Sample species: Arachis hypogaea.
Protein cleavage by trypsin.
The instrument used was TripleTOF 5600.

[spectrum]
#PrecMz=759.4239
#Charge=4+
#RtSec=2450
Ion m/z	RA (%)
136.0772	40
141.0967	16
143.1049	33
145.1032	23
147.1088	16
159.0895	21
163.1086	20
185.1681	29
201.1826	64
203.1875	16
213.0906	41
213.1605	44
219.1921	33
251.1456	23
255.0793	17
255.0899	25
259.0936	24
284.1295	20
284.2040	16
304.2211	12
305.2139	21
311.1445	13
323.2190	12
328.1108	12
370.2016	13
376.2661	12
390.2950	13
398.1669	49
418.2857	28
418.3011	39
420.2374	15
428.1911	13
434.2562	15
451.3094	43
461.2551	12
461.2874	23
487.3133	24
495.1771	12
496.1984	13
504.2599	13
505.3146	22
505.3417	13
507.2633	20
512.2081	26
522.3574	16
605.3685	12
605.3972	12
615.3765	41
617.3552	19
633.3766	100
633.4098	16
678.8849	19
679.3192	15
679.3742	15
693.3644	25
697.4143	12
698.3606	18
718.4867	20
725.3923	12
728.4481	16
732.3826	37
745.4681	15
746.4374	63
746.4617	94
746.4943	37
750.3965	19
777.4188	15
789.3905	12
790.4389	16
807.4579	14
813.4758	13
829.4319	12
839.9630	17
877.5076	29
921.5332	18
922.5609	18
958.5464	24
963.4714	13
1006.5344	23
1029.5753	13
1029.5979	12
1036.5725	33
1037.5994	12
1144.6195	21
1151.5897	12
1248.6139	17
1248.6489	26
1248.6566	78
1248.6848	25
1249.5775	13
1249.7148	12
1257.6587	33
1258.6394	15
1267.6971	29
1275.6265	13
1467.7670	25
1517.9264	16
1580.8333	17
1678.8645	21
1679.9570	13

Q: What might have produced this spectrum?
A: [+304.2054]-LSQLPDANNVVIAFPDDGAWK[+304.2054]R
Match probability: 99%
Other possibilities: none found

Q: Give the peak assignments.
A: W immonium = 159.0895; internal PDD = 328.1108; a1 = 390.2950; internal PDAN = 398.1669; b1 = 418.3011; y5(2+) = 461.2874; b2-H2O = 487.3133; internal PDANN = 512.2081; a3 = 605.3972; b3-H2O = 615.3765; b3 = 633.3766; y9(2+) = 698.3606; b4-H2O = 728.4481; b4 = 746.4617; y11(2+) = 790.4389; y12(2+) = 839.9630; b6 = 958.5464; b7 = 1029.5979; y6 = 1036.5725; y7 = 1151.5897; y8 = 1248.6566; b9 = 1257.6587

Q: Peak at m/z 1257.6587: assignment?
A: m/z 1257.6587 is identified as b9, representing the first 9 residues (LSQLPDANN), charge 1+.

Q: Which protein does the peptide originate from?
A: ribose-phosphate diphosphokinase (Ahy_A07g031394, A0A444YEU5), residues 178 to 199.

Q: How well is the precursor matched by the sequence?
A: Calculation gives m/z 759.4197, hence an error of +5.5 ppm.

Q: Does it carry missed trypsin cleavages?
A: No cut occurred after K21, so the count is 1.